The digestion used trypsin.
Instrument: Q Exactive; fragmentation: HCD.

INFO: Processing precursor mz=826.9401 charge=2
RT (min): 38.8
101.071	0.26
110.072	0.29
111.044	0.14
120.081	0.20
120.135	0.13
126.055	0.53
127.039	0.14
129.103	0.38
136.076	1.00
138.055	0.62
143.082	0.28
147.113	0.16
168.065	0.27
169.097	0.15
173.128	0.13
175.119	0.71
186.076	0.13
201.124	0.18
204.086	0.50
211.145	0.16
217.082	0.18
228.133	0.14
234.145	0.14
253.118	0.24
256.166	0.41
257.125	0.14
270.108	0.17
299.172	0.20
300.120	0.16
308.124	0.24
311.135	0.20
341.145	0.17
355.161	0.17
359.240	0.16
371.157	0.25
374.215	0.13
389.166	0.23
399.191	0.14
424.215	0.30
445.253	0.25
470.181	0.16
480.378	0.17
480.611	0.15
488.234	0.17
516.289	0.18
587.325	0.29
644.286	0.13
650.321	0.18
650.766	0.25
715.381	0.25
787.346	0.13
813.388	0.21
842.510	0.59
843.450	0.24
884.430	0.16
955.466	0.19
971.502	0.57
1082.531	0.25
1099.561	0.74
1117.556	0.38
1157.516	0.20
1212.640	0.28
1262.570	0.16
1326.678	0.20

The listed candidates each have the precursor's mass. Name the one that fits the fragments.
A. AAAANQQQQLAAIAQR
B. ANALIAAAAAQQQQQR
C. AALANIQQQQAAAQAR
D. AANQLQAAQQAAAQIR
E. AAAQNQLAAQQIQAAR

C, sequence AALANIQQQQAAAQAR. b and y ions matched in the spectrum: 4 for A, 3 for B, 13 for C, 3 for D and 3 for E.

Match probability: 90%
Fragment annotation: {"imm(Q)": 101.071, "b2": 143.082, "y1": 175.119, "b3": 256.166, "LAN internal": 299.172, "y3": 374.215, "b5-NH3": 424.215, "y4": 445.253, "y5": 516.289, "y6": 587.325, "y7": 715.381, "y8": 843.450, "y9": 971.502, "y10-NH3": 1082.531, "y10": 1099.561, "y11": 1212.640, "y12": 1326.678}